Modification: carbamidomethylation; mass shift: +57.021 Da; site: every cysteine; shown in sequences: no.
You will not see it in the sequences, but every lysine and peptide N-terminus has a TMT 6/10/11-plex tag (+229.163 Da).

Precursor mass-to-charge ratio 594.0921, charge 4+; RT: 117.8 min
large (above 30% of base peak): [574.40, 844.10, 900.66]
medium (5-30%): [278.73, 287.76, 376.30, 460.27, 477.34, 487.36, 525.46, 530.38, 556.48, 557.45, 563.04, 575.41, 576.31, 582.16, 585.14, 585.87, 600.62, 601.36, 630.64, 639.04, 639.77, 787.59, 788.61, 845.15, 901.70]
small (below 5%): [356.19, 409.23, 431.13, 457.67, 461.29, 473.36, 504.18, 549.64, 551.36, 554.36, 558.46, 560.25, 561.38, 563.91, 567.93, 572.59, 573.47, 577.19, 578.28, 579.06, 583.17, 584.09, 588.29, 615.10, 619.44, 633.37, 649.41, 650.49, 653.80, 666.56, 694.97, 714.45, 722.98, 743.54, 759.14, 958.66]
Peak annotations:
900.66 b13(2+)
844.10 b12(2+)
574.40 y3
787.59 b11(2+)
287.76 y3(2+)
556.48 y3-H2O
639.77 y14(3+)
575.41 y3 13C
460.27 y2-NH3
376.30 y1
477.34 y2
461.29 y2-NH3 13C
722.98 b10(2+)
958.66 y14(2+)
Peptide call: EVVPYEENRVELIPTK (confidence 0.99)
Modifications: only the fixed ones | Chemical formula: C102[13C]8H179N23[15N]2O32 | Calculated monoisotopic mass: 2372.3357 Da | Error: +1.5 ppm | Organism: Homo sapiens | Precursor neutral mass: 2372.339 Da

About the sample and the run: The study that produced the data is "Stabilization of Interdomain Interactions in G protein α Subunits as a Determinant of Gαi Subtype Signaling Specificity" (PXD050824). Sampled organism(s): Homo sapiens. Proximity-labeling proteomics compared the interaction partners of the closely related G protein subunits Gαi1 and Gαi2 to explain why Gαi1 engages targets such as PDZ-RhoGEF more strongly. Labeled proteins were digested on bead, multiplexed with TMT 11-plex and fractionated, so each run mixes all conditions. Proteins were subjected to digestion with trypsin. Which instrument and fragmentation? Orbitrap Fusion and CID. Fragment m/z values are accurate only to about 0.5.